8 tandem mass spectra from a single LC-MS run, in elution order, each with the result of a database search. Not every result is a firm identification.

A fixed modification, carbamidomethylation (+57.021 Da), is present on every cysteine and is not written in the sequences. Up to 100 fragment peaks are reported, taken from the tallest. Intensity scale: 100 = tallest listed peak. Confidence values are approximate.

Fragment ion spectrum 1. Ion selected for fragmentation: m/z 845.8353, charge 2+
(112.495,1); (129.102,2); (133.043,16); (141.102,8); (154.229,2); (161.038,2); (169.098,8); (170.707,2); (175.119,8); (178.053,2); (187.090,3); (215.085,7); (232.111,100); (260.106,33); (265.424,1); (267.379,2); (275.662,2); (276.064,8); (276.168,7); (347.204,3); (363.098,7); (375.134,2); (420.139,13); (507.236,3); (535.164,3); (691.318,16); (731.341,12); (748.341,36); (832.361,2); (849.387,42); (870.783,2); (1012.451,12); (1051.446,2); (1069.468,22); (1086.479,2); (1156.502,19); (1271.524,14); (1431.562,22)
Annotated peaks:
m/z 175.119: y1 +R
m/z 276.168: y2 +T
m/z 347.204: y3 +A
m/z 507.236: y4 +C
m/z 691.318: y6 +PS
m/z 748.341: y7 +G
m/z 849.387: y8 +T
m/z 1012.451: y9 +Y
m/z 1069.468: y10 +G
m/z 1156.502: y11 +S
m/z 1271.524: y12 +D
m/z 1431.562: y13 +C
m/z 260.106: b2 +CV
m/z 420.139: b3 +C
m/z 535.164: b4 +D
m/z 832.361: y8-NH3
m/z 133.043: a1
m/z 232.111: a2
m/z 276.064: internal CD
m/z 363.098: internal CDS
m/z 375.134: internal VCD
Top hit: CVCDSGYTGPSCATR (confident)
Explained intensity: 87%
Backbone bonds with an ion: 12 of 14
Order not shown by the fragments: C1-V2, P10-S11

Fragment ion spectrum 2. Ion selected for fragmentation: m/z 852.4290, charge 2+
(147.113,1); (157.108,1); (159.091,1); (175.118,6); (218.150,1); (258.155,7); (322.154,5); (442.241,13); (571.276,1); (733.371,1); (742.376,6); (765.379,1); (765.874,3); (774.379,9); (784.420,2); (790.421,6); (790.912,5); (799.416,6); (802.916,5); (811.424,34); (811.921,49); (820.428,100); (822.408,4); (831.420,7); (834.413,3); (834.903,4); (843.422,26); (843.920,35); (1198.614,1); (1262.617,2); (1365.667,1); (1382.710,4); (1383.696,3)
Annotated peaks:
m/z 175.118: y1 +R
m/z 322.154: y2 +M[+15.9949]
m/z 1262.617: y10
m/z 442.241: b4
m/z 571.276: b5 +E
m/z 1382.710: b12
m/z 765.379: b13++ +M[+15.9949]
m/z 157.108: y1-H2O
m/z 258.155: y2-CH4SO
m/z 1198.614: y10-CH4SO
m/z 1365.667: b12-NH3
m/z 820.428: parent-CH4SO++
m/z 843.422: parent-H2O++
m/z 843.920: parent-NH3++
Top hit: GRLDEVREQVAEM[+15.9949]R (fairly confident)
Explained intensity: 58%
Backbone bonds with an ion: 4 of 13
Order not shown by the fragments: G1-D4, V6-E12

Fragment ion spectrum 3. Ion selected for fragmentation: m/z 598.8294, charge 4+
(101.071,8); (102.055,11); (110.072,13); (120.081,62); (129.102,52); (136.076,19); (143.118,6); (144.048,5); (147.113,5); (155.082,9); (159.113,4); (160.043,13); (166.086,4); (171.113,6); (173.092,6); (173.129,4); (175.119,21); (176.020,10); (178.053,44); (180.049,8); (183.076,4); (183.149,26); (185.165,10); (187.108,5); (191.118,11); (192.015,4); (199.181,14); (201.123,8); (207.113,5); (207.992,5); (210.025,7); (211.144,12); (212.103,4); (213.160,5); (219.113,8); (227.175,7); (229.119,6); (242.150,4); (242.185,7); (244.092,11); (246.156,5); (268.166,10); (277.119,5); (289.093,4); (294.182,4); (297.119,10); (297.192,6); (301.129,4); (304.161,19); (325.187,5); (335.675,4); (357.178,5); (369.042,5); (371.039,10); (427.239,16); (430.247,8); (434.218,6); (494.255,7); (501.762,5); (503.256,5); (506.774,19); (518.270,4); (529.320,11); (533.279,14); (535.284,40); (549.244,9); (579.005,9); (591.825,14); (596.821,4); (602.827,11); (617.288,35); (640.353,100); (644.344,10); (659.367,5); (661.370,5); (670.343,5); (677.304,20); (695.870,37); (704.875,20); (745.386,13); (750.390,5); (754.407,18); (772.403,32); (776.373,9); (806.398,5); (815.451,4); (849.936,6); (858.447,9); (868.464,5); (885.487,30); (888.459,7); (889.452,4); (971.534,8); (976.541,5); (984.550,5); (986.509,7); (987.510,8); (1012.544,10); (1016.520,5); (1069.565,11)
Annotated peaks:
m/z 175.119: y1 +R
m/z 304.161: y2 +E
m/z 617.288: y5 +PSE
m/z 745.386: y6 +K
m/z 1012.544: y9 +PGL
m/z 506.774: y9++
m/z 1069.565: y10 +G
m/z 535.284: y10++
m/z 591.825: y11++ +L
m/z 640.353: y12++ +P
m/z 427.239: y12+++
m/z 704.875: y13++ +E
m/z 754.407: y14++ +V
m/z 430.247: b4
m/z 529.320: b5 +V
m/z 644.344: b6 +D
m/z 772.403: b7 +Q
m/z 885.487: b8 +L
m/z 984.550: b9 +V
m/z 695.870: y13-H2O++
m/z 207.113: b4-NH3++
m/z 868.464: b8-NH3
m/z 596.821: b11-H2O++
m/z 815.451: b16-H2O++
m/z 143.118: internal GL-CO
m/z 155.082: internal GP
m/z 171.113: internal GL
m/z 183.149: internal PL-CO
m/z 185.165: internal LV-CO
m/z 201.123: internal VE-CO
m/z 211.144: internal PL
m/z 212.103: internal GPG
m/z 213.160: internal LV
m/z 229.119: internal VE
m/z 242.150: internal QL
m/z 242.185: internal LK
m/z 244.092: internal DQ
m/z 268.166: internal PLG
m/z 325.187: internal LGPG
m/z 357.178: internal DQL
m/z 101.071: Imm-Q
m/z 102.055: Imm-E
Top hit: KMGLVDQLVEPLGPGLKPSEER (confident)
Explained intensity: 54%
Backbone bonds with an ion: 14 of 21
Order not shown by the fragments: K1-L4, P14-L16, P18-E20

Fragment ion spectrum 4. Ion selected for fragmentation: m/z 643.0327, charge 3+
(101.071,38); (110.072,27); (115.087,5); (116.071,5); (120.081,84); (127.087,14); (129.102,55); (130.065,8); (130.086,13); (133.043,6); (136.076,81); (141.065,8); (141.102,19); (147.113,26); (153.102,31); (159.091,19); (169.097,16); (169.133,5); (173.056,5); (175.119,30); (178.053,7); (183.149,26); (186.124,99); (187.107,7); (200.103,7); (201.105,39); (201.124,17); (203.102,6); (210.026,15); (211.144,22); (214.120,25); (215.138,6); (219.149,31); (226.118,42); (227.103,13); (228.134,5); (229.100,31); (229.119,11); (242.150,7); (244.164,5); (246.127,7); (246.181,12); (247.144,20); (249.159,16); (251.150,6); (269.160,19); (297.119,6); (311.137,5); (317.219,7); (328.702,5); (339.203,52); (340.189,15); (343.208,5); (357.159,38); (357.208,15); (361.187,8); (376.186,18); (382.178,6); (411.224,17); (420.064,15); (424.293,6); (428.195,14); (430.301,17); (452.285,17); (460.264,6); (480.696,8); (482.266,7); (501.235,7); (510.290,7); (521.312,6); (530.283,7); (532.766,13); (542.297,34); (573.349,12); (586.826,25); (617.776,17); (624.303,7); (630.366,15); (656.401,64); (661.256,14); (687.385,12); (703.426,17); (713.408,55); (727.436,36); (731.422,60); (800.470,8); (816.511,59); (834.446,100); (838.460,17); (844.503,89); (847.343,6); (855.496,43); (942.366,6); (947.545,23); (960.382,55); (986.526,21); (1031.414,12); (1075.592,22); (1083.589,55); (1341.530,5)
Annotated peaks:
m/z 147.113: y1 +K
m/z 246.181: y2 +V
m/z 317.219: y3 +A
m/z 430.301: y4 +L
m/z 656.401: y6 +PE
m/z 328.702: y6++
m/z 727.436: y7 +A
m/z 855.496: y8 +Q
m/z 986.526: y9 +M
m/z 1083.589: y10 +P
m/z 542.297: y10++
m/z 460.264: b4
m/z 573.349: b5 +L
m/z 630.366: b6 +G
m/z 731.422: b7 +T
m/z 844.503: b8 +L
m/z 129.102: y1-H2O
m/z 130.086: y1-NH3
m/z 838.460: y8-NH3
m/z 713.408: b7-H2O
m/z 357.208: b7-H2O++
m/z 703.426: a7
m/z 816.511: a8
m/z 228.134: internal GLG
m/z 340.189: internal PEL
m/z 357.159: internal PMQ
m/z 411.224: internal APEL
m/z 428.195: internal PMQA
m/z 510.290: internal PELAV
m/z 101.071: Imm-Q
m/z 120.081: Imm-F
Top hit: RFVGLGTLPMQAPELAVK (confident)
Explained intensity: 43%
Backbone bonds with an ion: 13 of 17
Order not shown by the fragments: R1-G4, P13-E14

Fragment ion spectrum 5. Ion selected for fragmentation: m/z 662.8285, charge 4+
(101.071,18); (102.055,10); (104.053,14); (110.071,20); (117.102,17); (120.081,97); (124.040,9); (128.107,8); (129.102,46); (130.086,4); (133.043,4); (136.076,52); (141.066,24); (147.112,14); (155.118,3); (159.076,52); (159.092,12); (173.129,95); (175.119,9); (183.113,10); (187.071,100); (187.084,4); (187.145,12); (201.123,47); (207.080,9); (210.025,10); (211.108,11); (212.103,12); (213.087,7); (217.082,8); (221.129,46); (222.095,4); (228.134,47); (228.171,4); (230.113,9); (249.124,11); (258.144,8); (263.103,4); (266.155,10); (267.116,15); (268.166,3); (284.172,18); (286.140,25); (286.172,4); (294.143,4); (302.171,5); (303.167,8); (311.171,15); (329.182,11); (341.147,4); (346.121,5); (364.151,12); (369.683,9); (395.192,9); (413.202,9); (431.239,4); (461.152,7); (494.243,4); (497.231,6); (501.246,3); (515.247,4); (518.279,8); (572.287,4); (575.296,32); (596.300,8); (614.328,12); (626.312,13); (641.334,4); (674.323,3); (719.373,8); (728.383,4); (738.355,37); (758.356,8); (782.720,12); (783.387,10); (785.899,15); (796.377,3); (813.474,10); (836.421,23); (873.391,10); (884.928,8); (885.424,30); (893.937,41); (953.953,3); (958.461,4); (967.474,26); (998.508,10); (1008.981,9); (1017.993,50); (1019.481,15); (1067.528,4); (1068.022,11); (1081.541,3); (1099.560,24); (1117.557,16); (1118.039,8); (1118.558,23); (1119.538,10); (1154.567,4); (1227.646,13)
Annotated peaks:
m/z 147.112: y1 +K
m/z 284.172: y2 +H
m/z 431.239: y3 +F
m/z 518.279: y4 +S
m/z 575.296: y5 +G
m/z 738.355: y6 +Y
m/z 369.683: y6++
m/z 885.424: y7 +F
m/z 998.508: y8 +L
m/z 1099.560: y9 +T
m/z 1227.646: y10 +K
m/z 614.328: y10++
m/z 728.383: y12++ +EV
m/z 785.899: y13++ +D
m/z 836.421: y14++ +T
m/z 893.937: y15++ +D
m/z 596.300: y15+++
m/z 967.474: y16++ +F
m/z 1017.993: y17++ +T
m/z 1067.528: y18++ +V
m/z 1118.039: y19++ +T
m/z 187.071: b2 +GE
m/z 286.140: b3 +V
m/z 515.247: b5 +QT
m/z 129.102: y1-H2O
m/z 130.086: y1-NH3
m/z 501.246: y4-NH3
m/z 1081.541: y9-H2O
m/z 719.373: y12-H2O++
m/z 884.928: y15-H2O++
m/z 958.461: y16-H2O++
m/z 1008.981: y17-H2O++
m/z 497.231: b5-H2O
m/z 159.076: a2
m/z 258.144: a3
m/z 173.129: internal TV-CO
m/z 183.113: internal TV-H2O
m/z 201.123: internal TV
m/z 212.103: internal QT-H2O
m/z 217.082: internal DT
m/z 221.129: internal TF-CO
m/z 228.134: internal VQ
m/z 228.171: internal VK
m/z 230.113: internal QT
m/z 249.124: internal TF
m/z 263.103: internal FD
m/z 302.171: internal TVT
m/z 311.171: internal VQT-H2O
m/z 329.182: internal VQT
m/z 364.151: internal TFD
m/z 461.152: internal DTDE
m/z 101.071: Imm-Q
m/z 102.055: Imm-E
m/z 110.071: Imm-H
m/z 120.081: Imm-F
m/z 136.076: Imm-Y
Top hit: GEVQTVTFDTDEVKTLFYGSFHK (confident)
Explained intensity: 76%
Backbone bonds with an ion: 20 of 22
Order not shown by the fragments: G1-E2, E12-V13

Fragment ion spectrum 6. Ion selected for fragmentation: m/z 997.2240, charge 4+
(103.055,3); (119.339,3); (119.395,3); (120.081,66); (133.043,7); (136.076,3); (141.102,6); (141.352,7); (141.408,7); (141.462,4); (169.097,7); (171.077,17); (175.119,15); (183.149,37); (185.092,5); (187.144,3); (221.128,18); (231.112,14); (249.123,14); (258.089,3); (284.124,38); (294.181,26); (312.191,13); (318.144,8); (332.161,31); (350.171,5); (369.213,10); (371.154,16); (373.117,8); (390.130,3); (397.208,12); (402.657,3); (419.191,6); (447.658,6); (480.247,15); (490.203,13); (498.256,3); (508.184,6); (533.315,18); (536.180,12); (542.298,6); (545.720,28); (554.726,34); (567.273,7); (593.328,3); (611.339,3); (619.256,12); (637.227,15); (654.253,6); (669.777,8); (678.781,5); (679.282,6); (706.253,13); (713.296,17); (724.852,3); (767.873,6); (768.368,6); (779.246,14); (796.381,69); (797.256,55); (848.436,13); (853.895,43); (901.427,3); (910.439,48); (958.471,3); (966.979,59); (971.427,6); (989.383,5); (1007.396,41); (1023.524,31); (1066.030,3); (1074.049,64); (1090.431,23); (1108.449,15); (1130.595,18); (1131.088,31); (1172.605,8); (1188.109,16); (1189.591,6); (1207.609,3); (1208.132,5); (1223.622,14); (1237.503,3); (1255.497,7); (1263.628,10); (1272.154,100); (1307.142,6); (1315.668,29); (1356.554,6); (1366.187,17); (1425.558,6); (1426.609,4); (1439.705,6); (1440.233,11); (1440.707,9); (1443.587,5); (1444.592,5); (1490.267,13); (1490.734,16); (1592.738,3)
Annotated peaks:
m/z 175.119: y1 +R
m/z 533.315: y4 +TTR
m/z 567.273: y9++
m/z 767.873: y14++
m/z 796.381: y15++ +G
m/z 853.895: y16++ +D
m/z 910.439: y17++ +L
m/z 966.979: y18++ +L
m/z 1023.524: y19++ +I
m/z 1074.049: y20++ +T
m/z 1130.595: y21++ +I
m/z 1188.109: y22++ +D
m/z 1223.622: y23++ +A
m/z 1272.154: y24++ +P
m/z 848.436: y24+++
m/z 1315.668: y25++ +S
m/z 1366.187: y26++ +T
m/z 1439.705: y27++ +F
m/z 1490.267: y28++ +T
m/z 258.089: b2 +PC
m/z 373.117: b3 +D
m/z 536.180: b4 +Y
m/z 637.227: b5 +T
m/z 797.256: b6 +C
m/z 1007.396: b8 +PI
m/z 1108.449: b9 +T
m/z 1255.497: b10 +F
m/z 1356.554: b11 +T
m/z 1443.587: b12 +S
m/z 901.427: y17-H2O++
m/z 958.471: y18-NH3++
m/z 1263.628: y24-NH3++
m/z 1307.142: y25-NH3++
m/z 779.246: b6-H2O
m/z 989.383: b8-H2O
m/z 1090.431: b9-H2O
m/z 1237.503: b10-H2O
m/z 1425.558: b12-H2O
m/z 508.184: a4
m/z 141.102: internal PA-CO
m/z 169.097: internal PA
m/z 185.092: internal SP
m/z 221.128: internal TF-CO
m/z 231.112: internal TF-H2O
m/z 249.123: internal TF
m/z 284.124: internal PAD
m/z 294.181: internal PIT-H2O
m/z 312.191: internal PIT
m/z 332.161: internal TFT-H2O
m/z 350.171: internal TFT
m/z 371.154: internal SPAD
m/z 397.208: internal PADI
m/z 498.256: internal PADIT
m/z 611.339: internal PADITI
m/z 120.081: Imm-F
m/z 133.043: Imm-C(cam)
m/z 136.076: Imm-Y
m/z 768.368: y14++ isotope
m/z 1131.088: y21++ isotope
m/z 1444.592: b12 isotope
Top hit: PCDYTCPITFTSPADITILLDGSASVGSHNFDTTRR (tentative) / CPDYTCPITFTSPADITILLDGSASVGSHNFDTTRR (doubtful)
The peaks leave doubt about the order of one residue pair.

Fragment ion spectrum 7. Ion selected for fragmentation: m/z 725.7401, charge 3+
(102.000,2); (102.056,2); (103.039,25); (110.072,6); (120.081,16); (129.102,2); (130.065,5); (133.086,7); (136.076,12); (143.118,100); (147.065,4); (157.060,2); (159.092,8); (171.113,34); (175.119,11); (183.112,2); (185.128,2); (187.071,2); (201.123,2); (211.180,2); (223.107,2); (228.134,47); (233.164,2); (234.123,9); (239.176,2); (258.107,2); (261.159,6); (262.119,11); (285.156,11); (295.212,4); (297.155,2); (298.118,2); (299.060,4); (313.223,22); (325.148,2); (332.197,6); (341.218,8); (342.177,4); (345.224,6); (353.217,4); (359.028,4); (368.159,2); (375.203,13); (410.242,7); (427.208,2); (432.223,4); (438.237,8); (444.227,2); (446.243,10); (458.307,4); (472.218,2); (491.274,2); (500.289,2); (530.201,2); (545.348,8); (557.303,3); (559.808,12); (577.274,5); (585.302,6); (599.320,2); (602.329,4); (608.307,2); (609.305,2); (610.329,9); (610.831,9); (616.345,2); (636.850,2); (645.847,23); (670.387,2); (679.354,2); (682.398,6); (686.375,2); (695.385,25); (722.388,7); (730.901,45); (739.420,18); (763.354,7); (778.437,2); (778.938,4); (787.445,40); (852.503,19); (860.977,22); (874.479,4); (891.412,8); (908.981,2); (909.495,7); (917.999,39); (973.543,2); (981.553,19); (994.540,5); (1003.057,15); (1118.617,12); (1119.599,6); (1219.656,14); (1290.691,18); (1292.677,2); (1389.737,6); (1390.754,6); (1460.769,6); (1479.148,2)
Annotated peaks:
m/z 175.119: y1 +R
m/z 345.224: y3 +GL
m/z 458.307: y4 +L
m/z 545.348: y5 +S
m/z 682.398: y6 +H
m/z 739.420: y7 +G
m/z 852.503: y8 +L
m/z 981.553: y9 +E
m/z 491.274: y9++
m/z 1118.617: y10 +H
m/z 559.808: y10++
m/z 1219.656: y11 +T
m/z 610.329: y11++
m/z 1290.691: y12 +A
m/z 645.847: y12++
m/z 695.385: y13++ +V
m/z 730.901: y14++ +A
m/z 787.445: y15++ +L
m/z 860.977: y16++ +F
m/z 917.999: y17++ +N
m/z 1003.057: y19++ +GI
m/z 171.113: b2 +GL
m/z 228.134: b3 +G
m/z 341.218: b4 +I
m/z 602.329: b6 +NF
m/z 722.388: y7-NH3
m/z 636.850: y12-H2O++
m/z 686.375: y13-H2O++
m/z 778.437: y15-H2O++
m/z 778.938: y15-NH3++
m/z 908.981: y17-H2O++
m/z 909.495: y17-NH3++
m/z 994.540: y19-NH3++
m/z 438.237: b5-NH3
m/z 585.302: b6-NH3
m/z 143.118: a2
m/z 313.223: a4
m/z 183.112: internal SL-H2O
m/z 185.128: internal LA
m/z 201.123: internal SL
m/z 233.164: internal FL-CO
m/z 234.123: internal NF-CO
m/z 261.159: internal FL
m/z 262.119: internal NF
m/z 285.156: internal GIN
m/z 332.197: internal FLA
m/z 368.159: internal THE
m/z 375.203: internal INF
m/z 432.223: internal GINF
m/z 446.243: internal NFLA
m/z 102.056: Imm-E
m/z 110.072: Imm-H
m/z 120.081: Imm-F
m/z 610.831: y11++ isotope
Top hit: GLGINFLAVATHELGHSLGLR (confident)
Explained intensity: 80%
Backbone bonds with an ion: 18 of 20
Order not shown by the fragments: G1-L2, G19-L20

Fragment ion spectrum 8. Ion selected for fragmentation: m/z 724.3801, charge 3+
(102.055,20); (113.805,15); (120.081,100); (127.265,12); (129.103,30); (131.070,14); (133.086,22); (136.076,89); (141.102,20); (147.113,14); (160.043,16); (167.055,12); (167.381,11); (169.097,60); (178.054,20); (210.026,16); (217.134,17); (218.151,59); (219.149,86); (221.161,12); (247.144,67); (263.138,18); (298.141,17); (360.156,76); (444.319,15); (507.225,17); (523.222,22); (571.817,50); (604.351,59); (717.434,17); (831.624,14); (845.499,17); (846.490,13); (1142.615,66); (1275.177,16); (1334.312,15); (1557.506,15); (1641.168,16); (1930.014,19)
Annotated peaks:
m/z 147.113: y1 +K
m/z 218.151: y2 +A
m/z 444.319: y4 +II
m/z 604.351: y5 +C
m/z 717.434: y6 +L
m/z 845.499: y7 +Q
m/z 1142.615: y10 +PAE
m/z 571.817: y10++
m/z 247.144: b2 +FV
m/z 129.103: y1-H2O
m/z 219.149: a2
m/z 141.102: internal PA-CO
m/z 169.097: internal PA
m/z 298.141: internal PAE
m/z 360.156: internal PFD
m/z 507.225: internal FPFD
m/z 523.222: internal PFDY
m/z 102.055: Imm-E
m/z 120.081: Imm-F
m/z 136.076: Imm-Y
Top hit: FVFPFDYLPAEQLCIIAK (fairly confident)
Explained intensity: 75%
Backbone bonds with an ion: 8 of 17
Order not shown by the fragments: F1-V2, F3-L8, P9-E11

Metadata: Species sampled: Felis catus. Conditions of this sample: strain: domestic short hair; material: kidney; health: AA amyloidosis with renal failure; setting: animal shelter. For digestion, trypsin was used. The fragmentation method was HCD, and the measurements were made on Q Exactive.